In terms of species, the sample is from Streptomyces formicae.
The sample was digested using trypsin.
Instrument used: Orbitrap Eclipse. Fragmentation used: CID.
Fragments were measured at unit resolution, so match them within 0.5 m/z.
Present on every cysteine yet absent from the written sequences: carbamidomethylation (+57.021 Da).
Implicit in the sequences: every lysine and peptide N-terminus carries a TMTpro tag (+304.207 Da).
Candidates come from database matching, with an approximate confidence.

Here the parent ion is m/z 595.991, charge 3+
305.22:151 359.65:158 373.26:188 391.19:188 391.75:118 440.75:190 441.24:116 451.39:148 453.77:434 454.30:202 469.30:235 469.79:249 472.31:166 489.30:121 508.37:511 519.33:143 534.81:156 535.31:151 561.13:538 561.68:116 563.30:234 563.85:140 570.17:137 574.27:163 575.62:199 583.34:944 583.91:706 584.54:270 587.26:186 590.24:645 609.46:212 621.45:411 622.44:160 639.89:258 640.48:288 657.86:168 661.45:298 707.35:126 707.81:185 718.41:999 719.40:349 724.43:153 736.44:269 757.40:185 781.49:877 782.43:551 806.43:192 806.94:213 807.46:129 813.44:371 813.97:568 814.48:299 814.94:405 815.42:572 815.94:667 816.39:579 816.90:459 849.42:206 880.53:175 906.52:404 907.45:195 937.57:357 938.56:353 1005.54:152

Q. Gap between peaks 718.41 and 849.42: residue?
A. The gap comes to 131.01. The residue that fits is methionine (M), residue mass 131.04.

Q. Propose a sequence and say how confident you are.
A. DVAAGMGVGDHVVVR
Est. probability: 99%

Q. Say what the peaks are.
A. 305.22 (y5++) | 373.26 (y3+) | 391.19 (y7++) | 440.75 (y8++) | 453.77 (b7++) | 469.30 (y9++) | 472.31 (y4+) | 519.33 (b2+) | 534.81 (y10++) | 563.30 (y11++) | 590.24 (p-H2O+++) | 609.46 (y5+) | 657.86 (b11++) | 661.45 (b4+) | 707.35 (b12++ or y6-NH3+) | 718.41 (b5+) | 719.40 (b5+ M+1) | 724.43 (y6+) | 781.49 (y7+) | 782.43 (y7+ M+1) | 806.43 (b14++) | 849.42 (b6+) | 880.53 (y8+) | 906.52 (b7+) | 907.45 (b7+ M+1) | 937.57 (y9+) | 1005.54 (b8+)

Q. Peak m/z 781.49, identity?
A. You are looking at y7+ at m/z 781.49, which corresponds to the last 7 residues (GDHVVVR), charge 1+.